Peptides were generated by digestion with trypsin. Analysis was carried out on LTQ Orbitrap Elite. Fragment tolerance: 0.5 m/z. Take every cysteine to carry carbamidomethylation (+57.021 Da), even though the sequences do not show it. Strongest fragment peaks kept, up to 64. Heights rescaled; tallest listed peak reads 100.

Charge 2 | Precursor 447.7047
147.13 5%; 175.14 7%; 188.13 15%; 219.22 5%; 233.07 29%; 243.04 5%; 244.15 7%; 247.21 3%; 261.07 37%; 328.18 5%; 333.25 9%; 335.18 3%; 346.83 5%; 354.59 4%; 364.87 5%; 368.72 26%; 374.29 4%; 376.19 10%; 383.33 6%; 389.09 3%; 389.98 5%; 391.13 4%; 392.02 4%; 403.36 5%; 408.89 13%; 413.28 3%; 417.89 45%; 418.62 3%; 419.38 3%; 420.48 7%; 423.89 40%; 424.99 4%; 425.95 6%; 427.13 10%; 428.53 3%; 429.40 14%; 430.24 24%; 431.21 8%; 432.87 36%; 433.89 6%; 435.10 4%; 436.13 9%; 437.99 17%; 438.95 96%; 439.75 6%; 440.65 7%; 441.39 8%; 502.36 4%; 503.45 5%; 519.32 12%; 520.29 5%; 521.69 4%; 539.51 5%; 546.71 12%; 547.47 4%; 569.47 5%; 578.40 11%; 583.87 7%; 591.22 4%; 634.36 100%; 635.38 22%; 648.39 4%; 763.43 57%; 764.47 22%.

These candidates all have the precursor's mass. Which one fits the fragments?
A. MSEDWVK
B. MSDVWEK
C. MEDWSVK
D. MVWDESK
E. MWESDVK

C - MEDWSVK. b and y ions matched: 4 for A, 4 for B, 7 for C, 2 for D and 2 for E.

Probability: 95%
Marked peaks: 147.13 y1; 233.07 a2; 243.04 b2-H2O; 261.07 b2; 333.25 y3; 376.19 b3; 438.95 parent-H2O++; 502.36 y4-NH3; 519.32 y4; 520.29 y4 M+1; 634.36 y5; 635.38 y5 M+1; 763.43 y6; 764.47 y6 M+1